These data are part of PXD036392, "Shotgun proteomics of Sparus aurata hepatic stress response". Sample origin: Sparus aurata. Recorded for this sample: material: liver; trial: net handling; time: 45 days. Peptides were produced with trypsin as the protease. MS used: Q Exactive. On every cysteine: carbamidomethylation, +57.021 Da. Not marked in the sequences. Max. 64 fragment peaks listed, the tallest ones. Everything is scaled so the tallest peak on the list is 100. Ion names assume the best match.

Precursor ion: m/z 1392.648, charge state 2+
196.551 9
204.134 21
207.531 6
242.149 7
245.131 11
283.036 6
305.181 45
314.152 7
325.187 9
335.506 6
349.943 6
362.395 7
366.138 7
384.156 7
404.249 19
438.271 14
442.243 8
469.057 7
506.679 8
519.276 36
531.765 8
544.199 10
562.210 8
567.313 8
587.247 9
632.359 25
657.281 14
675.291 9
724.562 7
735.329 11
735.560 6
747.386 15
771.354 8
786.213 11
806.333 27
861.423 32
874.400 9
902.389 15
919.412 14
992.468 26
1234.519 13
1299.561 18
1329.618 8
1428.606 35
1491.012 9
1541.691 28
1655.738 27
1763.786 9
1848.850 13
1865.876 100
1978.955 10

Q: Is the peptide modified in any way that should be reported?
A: None.

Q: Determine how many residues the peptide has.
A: 25 residues.

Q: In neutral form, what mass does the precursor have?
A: 2783.281 Da = 2 × (m/z − 1.00728).

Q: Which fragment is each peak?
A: [(204.134, "y(2) +GK"), (305.181, "y(3) +T"), (404.249, "y(4) +V"), (519.276, "y(5) +D"), (632.359, "y(6) +I"), (747.386, "y(7) +D"), (861.423, "y(8) +N"), (992.468, "y(9) +M"), (1299.561, "y(11) +CF"), (1428.606, "y(12) +E"), (1541.691, "y(13) +I"), (771.354, "y(13)^2"), (1655.738, "y(14) +N"), (1865.876, "y(16) +PL"), (1978.955, "y(17) +L"), (245.131, "b(2) +LM"), (806.333, "b(8)"), (919.412, "b(9) +L"), (1848.850, "y(16)-NH3"), (314.152, "b(3)-H2O"), (587.247, "b(6)-NH3"), (902.389, "b(9)-NH3"), (325.187, "PLN internal"), (438.271, "LPLN internal"), (567.313, "PLNIE internal")]

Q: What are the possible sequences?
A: LMSANSSDLPLNIECFMNDIDVTGK (prob. 99%)